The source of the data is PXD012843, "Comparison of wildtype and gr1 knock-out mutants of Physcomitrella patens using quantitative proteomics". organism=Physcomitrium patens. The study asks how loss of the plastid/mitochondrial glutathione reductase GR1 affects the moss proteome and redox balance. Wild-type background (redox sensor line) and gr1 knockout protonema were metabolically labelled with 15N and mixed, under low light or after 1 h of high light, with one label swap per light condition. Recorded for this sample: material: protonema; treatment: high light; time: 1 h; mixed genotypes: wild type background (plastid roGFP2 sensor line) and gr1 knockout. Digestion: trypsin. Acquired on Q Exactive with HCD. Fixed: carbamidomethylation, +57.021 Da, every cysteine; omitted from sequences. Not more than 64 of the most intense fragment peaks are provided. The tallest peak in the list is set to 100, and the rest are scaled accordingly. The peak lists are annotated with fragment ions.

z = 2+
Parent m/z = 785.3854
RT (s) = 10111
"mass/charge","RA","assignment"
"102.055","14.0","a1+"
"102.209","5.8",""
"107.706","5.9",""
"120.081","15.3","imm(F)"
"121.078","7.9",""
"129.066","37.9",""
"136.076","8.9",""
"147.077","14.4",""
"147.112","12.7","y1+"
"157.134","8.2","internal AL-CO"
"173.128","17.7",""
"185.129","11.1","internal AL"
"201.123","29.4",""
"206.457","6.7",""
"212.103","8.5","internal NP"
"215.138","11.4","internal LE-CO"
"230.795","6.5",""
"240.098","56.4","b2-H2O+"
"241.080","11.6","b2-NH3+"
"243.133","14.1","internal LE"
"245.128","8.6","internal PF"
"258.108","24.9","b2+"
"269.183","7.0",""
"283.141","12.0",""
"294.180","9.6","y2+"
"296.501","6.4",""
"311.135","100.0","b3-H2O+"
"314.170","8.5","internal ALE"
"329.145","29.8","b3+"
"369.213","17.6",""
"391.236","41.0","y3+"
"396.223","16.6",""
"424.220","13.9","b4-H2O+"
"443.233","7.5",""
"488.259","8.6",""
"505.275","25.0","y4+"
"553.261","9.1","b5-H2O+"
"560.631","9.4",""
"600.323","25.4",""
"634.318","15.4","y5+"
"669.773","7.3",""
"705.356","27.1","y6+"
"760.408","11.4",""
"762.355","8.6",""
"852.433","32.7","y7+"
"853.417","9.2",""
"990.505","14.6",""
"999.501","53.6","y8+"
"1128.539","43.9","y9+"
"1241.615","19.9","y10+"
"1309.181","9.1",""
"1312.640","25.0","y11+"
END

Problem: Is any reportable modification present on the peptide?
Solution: No, there is none to report.

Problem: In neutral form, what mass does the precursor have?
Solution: It comes to 1568.756 Da, via (m/z − 1.00728) × 2.

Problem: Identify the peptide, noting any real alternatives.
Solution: EQALEFFAENPFK (confidence 0.99)

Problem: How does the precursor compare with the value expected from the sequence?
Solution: Compared with the calculated m/z (785.3828), the error amounts to +3.3 ppm.

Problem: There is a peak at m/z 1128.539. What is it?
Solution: m/z 1128.539 corresponds to y9+, i.e. the last 9 residues (EFFAENPFK), charge 1+.

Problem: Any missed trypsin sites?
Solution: No, none.

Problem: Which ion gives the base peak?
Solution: The signal at m/z 311.135 is annotated b3-H2O+: the first 3 residues (EQA), charge 1+ after loss of water.